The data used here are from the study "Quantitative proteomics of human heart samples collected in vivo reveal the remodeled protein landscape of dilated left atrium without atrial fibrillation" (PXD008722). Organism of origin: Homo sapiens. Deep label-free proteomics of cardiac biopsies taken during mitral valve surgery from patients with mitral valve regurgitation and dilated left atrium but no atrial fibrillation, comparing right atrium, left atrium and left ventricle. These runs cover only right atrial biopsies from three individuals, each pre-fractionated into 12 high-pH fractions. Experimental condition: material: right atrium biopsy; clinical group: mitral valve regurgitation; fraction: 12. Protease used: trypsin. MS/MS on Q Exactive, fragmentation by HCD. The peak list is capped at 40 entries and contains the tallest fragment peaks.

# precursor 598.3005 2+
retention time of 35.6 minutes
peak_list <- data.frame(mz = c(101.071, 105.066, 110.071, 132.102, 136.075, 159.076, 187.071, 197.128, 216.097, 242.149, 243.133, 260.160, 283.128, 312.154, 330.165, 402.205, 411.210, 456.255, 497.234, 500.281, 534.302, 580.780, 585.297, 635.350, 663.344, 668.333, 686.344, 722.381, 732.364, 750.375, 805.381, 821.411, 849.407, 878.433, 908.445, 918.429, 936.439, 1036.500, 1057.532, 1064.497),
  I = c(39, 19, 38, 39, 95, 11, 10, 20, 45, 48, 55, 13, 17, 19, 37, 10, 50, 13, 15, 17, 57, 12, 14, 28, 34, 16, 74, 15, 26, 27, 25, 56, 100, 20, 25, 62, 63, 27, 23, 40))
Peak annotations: Q immonium at 101.071, y1 at 132.102, Y immonium at 136.075, a2 at 159.076, b2 at 187.071, internal SQ at 216.097, y2-H2O at 242.149, y2-NH3 at 243.133, y2 at 260.160, y3-NH3 at 330.165, b4 at 456.255, internal LRET at 500.281, b5 at 585.297, b6-H2O at 668.333, b6 at 686.344, a7 at 821.411, b7 at 849.407, y7-H2O at 878.433, a8 at 908.445, b8-H2O at 918.429, b8 at 936.439, a9 at 1036.500, b9 at 1064.497
Best hit: ADLRETYSQL (very high)
Mods: none
Chemical formula: C51H82N14O19
Theoretical neutral mass: 1194.5881 Da
Bond coverage: 7 of 9
Protein match: Myosin regulatory light chain 2, atrial isoform (MYL7, Q01449)
Taxon: Homo sapiens
Peptide ends: one end was not made by the enzyme